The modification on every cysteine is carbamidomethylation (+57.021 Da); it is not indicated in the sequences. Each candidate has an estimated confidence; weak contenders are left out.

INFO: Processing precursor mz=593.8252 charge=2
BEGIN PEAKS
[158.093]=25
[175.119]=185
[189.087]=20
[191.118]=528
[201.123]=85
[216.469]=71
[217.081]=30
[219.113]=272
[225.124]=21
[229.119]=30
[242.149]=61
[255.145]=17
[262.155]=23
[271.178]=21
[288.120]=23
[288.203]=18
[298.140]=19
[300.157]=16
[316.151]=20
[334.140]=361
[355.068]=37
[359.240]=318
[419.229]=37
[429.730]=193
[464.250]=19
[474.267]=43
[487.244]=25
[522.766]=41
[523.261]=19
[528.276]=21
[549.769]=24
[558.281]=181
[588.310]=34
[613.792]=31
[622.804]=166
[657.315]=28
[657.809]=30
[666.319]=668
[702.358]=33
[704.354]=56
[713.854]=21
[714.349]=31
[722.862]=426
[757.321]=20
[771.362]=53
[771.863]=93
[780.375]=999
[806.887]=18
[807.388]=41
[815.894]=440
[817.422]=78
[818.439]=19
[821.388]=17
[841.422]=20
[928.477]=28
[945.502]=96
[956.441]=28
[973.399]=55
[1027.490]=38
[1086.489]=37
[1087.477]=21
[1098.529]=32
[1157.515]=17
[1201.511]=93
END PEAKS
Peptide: IQQLTEELGR
ID confidence: fairly confident, 90%
Formula: C50H87N15O18
Theoretical neutral mass: 1185.6354 Da
Intensity explained: 8%
Species: Bos taurus
Observed mass: 1185.636 Da
Order taken from the database: I1-Q2, Q3-L4, T5-E6, E7-G9
What each peak is:
y1-17 158.093
y1 175.119
b2-17 225.124
b2 242.149
y8-18^2 464.250
y4 474.267
y9-18^2 528.276
y6 704.354
y8-17 928.477
y8 945.502

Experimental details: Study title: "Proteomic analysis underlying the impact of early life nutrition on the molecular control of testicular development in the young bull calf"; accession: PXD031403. The origin of the sample is Bos taurus. Recorded for this sample: material: testes parenchyma. The protein sample was treated with trypsin for digestion. The spectra come from Q Exactive, and fragmentation was by HCD.